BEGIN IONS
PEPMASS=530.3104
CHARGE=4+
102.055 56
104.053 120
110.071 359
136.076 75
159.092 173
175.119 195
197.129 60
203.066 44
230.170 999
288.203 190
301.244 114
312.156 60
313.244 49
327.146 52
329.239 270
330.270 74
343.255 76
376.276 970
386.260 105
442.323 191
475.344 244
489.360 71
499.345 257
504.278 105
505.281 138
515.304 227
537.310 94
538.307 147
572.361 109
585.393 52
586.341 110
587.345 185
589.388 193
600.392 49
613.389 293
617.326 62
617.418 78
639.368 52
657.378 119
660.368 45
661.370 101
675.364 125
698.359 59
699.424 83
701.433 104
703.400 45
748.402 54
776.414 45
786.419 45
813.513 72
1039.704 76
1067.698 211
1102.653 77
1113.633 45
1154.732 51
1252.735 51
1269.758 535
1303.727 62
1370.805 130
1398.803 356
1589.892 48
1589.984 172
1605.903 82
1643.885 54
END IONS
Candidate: [TMT6plex]-VLGNPK[TMT6plex]SDEMNVK[TMT6plex]
Chance of being right: 0.99
Mods: a TMT 6/10/11-plex tag on the N-terminus, a TMT 6/10/11-plex tag on K6 and a TMT 6/10/11-plex tag on K13
Elemental formula: C84[13C]12H163N20[15N]3O27S
Precursor error: +0.1 ppm
Explained intensity: 59%
Backbone bonds with an ion: 11 of 12
Organism: Homo sapiens
Observed mass: 2117.212 Da
Residues the ladder does not order: P5-K6
Peaks accounted for: 102.055 is imm. E | 104.053 is imm. M | 203.066 is SD internal | 230.170 is whole tag | 301.244 is a1 | 329.239 is b1 | 376.276 is y1 | 442.323 is b2 | 475.344 is y2 | 499.345 is b3 | 572.361 is y3-NH3 | 585.393 is a4 | 589.388 is y3 | 613.389 is b4 | 657.378 is PK[TMT6plex]SD internal | 703.400 is y4-NH3 | 786.419 is PK[TMT6plex]SDE internal | 1039.704 is a6 | 1067.698 is b6 | 1154.732 is b7 | 1252.735 is b8-NH3 | 1269.758 is b8 | 1370.805 is a9 | 1398.803 is b9 | 1643.885 is b11

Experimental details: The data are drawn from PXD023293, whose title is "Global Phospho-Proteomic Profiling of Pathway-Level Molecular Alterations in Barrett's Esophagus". Sample source (organism): Homo sapiens. Sample conditions: material: esophageal biopsy; multiplexed: Barrett's esophagus, paired adjacent normal and non-Barrett's control biopsies. Proteolysis was carried out with trypsin. The instrument in this experiment was Q Exactive HF-X. Peaks come from MaxQuant's processed lists, in which most multiply charged fragments are given as 1+.